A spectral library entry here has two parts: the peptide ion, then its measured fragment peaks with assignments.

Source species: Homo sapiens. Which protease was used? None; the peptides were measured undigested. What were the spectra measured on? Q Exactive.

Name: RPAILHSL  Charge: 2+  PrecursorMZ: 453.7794
132.102 54 y1
157.108 43
173.128 31
184.170 15
201.123 21 y2-H2O
219.134 136 y2
225.098 40 internal HS
243.182 14
251.151 23 internal LH
254.160 18 b2
322.206 15
325.197 16 b3
336.204 11 b6-NH3(2+)
338.182 80 y3-H2O
356.193 66 y3
380.711 20
382.223 12
390.248 13
396.746 11
410.288 34 a4
415.251 15
432.258 13
435.771 14
437.250 14
438.282 123 b4
451.268 18 y4-H2O
469.277 11 y4
506.346 13
523.371 202 a5
532.323 15 internal PAILH
534.340 30 b5-NH3
551.366 999 b5
644.431 48
660.430 215 a6
671.399 20 b6-NH3
688.425 758 b6
706.434 42
729.450 81
732.439 26 y7-H2O
747.462 87 a7
750.448 32 y7
757.446 150 b7-H2O
775.452 486 b7
779.477 40
793.467 254
842.536 37
847.499 34
871.519 56
888.540 653
906.551 707 precursor
968.456 13
1039.477 11
1110.568 42
1138.561 15
1225.594 12
Est. probability: 0.99

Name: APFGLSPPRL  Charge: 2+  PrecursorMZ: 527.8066
120.079 218 imm F
129.102 79
132.102 223 y1
133.565 21
136.075 74
137.276 19
141.102 160 a2
147.036 18
147.076 61
157.097 32 internal SP-CO
166.053 26
166.086 41
169.097 280 b2
169.133 20
173.129 37 internal LS-CO
183.150 93
185.092 60 internal SP
189.088 26
197.130 22
199.182 32
201.124 20 internal LS
211.144 102
215.139 36
217.133 123 internal PF-CO
227.176 33
229.155 23
231.171 23
233.090 25
233.149 53
241.658 34
243.133 44
245.129 77 internal PF
245.186 113
250.118 66
278.115 55
279.163 22
283.508 23
284.162 50
286.071 27
293.162 38
302.149 70 internal PFG
316.166 61 b3
346.125 45
349.706 49
357.213 72
367.244 44 y3-H2O
372.635 51
373.188 87 b4
384.232 54
387.241 44
388.239 18
389.220 33
391.195 42
398.229 141
400.706 34
415.234 59 internal PFGL
425.277 33
426.224 60
427.239 35
442.209 36
458.275 74 a5
482.308 405 y4
486.270 45 b5
491.873 37
493.210 33
497.763 36
500.263 97
502.267 46 internal PFGLS
509.283 32
537.354 46
569.339 673 y5
611.370 35
626.359 36
644.295 33
663.366 38
668.883 33
669.395 79
670.403 138
682.422 259 y6
695.417 48
697.400 222
698.397 780
711.413 123
723.393 49
739.446 977 y7
744.248 48
781.394 47
782.482 98
810.487 571
826.426 55
851.482 49
868.484 46
870.457 68
880.550 41
886.512 999 y8
908.527 82
923.576 84
983.552 505
1010.536 701
1055.639 163
Est. probability: 0.99

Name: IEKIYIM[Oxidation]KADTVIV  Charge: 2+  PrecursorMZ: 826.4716
126.054 98
129.102 406
136.076 38 imm Y
137.906 36
167.033 103
184.327 35
185.165 46
186.076 73
197.044 63
201.124 42
204.087 174
211.145 39
215.139 68 a2
231.170 207 y2
240.134 90
243.134 86 b2
255.441 39
274.092 309
286.176 120
371.229 174 b3
466.305 124 b4-H2O
484.312 477 b4
491.571 78
515.285 88
542.889 54
594.574 67
598.328 66
611.329 63 b10(2+)
628.364 88
642.272 77
643.846 70
647.375 184 b5
648.361 93
652.849 68 b11-H2O(2+)
656.379 16
661.856 70 b11(2+)
662.329 194
665.887 71
679.891 131
697.889 33
702.392 86 b12-H2O(2+)
736.426 66
753.929 73
760.460 156 b6
768.426 61
775.402 223
853.370 190
871.379 540
892.473 86 y8
907.498 121 b7
920.467 77
938.461 188
987.544 98 y9-H2O
1051.553 161
1106.612 91 b9
1156.553 391
1168.628 201 y10
1221.666 86 b10
1308.744 999
1393.776 521 a12
1421.757 216
1421.778 488 b12
Est. probability: 0.99

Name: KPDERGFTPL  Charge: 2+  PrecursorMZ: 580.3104
120.078 12 imm F
129.102 90
130.065 16
132.101 19 y1
161.091 11
167.055 11
226.119 11
226.155 25 b2
229.154 170 y2
248.124 19
254.160 18
260.196 13
271.143 13
288.170 31
299.139 60
316.165 24
318.108 11
326.110 16
350.167 10
354.213 11
430.240 12
439.197 13
440.293 13
452.235 11
466.235 31 b8(2+)
466.725 19
472.263 17
487.298 30
492.750 16
506.315 39
514.243 27
523.255 97
535.297 19
552.307 18
562.787 25
571.303 74 precursor-H2O(2+)
597.334 10
609.299 15 b5-NH3
613.397 19
671.420 11
682.358 10
701.889 14
705.400 11
712.363 77
722.420 11
728.427 15
742.900 21
785.356 15
786.334 15
791.420 15
803.369 19
804.901 14
811.470 17
813.408 13
818.482 13
819.432 65 y7
820.425 22
830.408 15 b7
836.506 12
843.458 155
885.567 16
887.435 25
896.427 12
899.417 23
903.468 20 a8
913.431 106
914.422 55
918.428 21
931.464 46 b8
932.446 19
934.460 90 y8
959.481 17
974.587 64
987.488 16
991.614 73
1007.531 34
1028.495 72
1031.514 530 y9
1045.526 22
1046.520 199
1089.602 41
1101.608 41
1119.615 101
1138.634 63
1142.598 306
1159.609 999 precursor
1401.766 151
1477.717 29
1481.743 45
1509.733 35
1548.785 39
Est. probability: 0.99

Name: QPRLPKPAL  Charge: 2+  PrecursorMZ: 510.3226
120.075 30
127.086 49
129.102 12
132.102 15 y1
141.102 46
155.081 43
166.053 67
169.097 157
172.108 19
174.055 17
187.108 20
202.050 10
203.139 22 y2
226.154 25
230.076 10
231.112 69
249.091 22
249.123 40
259.107 30
300.191 351 y3
313.089 60
315.085 19
373.150 26
374.137 13
377.151 18
382.220 12 b3
387.244 11
400.250 52 b7-H2O(2+)
400.745 76 b7-NH3(2+)
421.770 18
432.257 69
441.154 10
444.161 11
446.293 14 y8(2+)
478.276 52 b4-NH3
492.311 33
495.306 23 b4
525.338 19 y5
533.305 80
559.216 23
571.218 10
591.371 14
592.356 69 b5
609.380 73
629.340 15
630.324 30
647.348 153
672.403 18
685.409 16
702.442 127 b6-H2O
703.427 252 b6-NH3
720.452 537 b6
774.464 42
782.465 21
791.488 21
794.523 20 y7
817.506 56 b7
820.397 13
837.429 22
843.521 36
848.391 49
865.417 95
870.517 352
882.542 40
885.299 18
888.545 128 b8
889.532 44
891.575 29 y8
906.558 60
962.470 80
984.602 98
1001.613 999
1019.638 679 precursor
Est. probability: 0.99

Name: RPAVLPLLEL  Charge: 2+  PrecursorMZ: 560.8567
120.080 52
129.102 42
132.102 184 y1
136.076 40
147.526 11
166.086 22
183.149 38 internal LP-CO
189.474 14
197.128 71
211.143 34 internal LP
215.140 35
221.128 65
229.155 35
231.170 16
243.134 394 y2-H2O
261.145 31 y2
299.143 17
324.230 28 internal LPL
326.208 50
356.182 27
356.646 24
366.682 24
369.217 20
374.244 29 b7(2+)
415.236 47
415.702 32
423.729 16
424.270 24 b4
431.218 18
448.224 19
482.298 38
491.384 26
493.235 23
509.359 46 a5
537.351 314 b5
584.362 22 y5
606.053 21
609.292 20
634.401 239 b6
666.281 22
675.359 30
711.393 27
712.278 160
719.494 137 a7
743.359 109
747.487 999 b7
774.936 39
781.341 176
809.333 124
831.470 130
832.578 281 a8
845.441 190
854.390 28
860.317 28
860.573 608 b8
863.417 39
871.415 39
894.423 70
961.623 50 a9
989.616 221 b9
1419.772 240
1447.762 192
1518.829 295
1546.829 151
Est. probability: 0.99